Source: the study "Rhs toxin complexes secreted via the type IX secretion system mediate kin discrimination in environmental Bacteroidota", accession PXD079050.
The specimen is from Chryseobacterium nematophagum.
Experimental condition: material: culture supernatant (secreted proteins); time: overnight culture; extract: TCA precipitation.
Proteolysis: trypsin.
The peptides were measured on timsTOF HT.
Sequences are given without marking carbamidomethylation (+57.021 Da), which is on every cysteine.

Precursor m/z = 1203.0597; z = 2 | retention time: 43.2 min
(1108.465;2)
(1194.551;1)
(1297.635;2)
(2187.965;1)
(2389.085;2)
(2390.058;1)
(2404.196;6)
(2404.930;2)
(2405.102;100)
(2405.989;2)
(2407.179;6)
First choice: MQGFNACWIPGTDHASIATEAK (60%)
Measured neutral mass: 2404.105 Da
What each peak is: [(1108.465, "b9"), (1194.551, "precursor-NH3++"), (1297.635, "y13"), (2187.965, "b20"), (2405.102, "precursor")]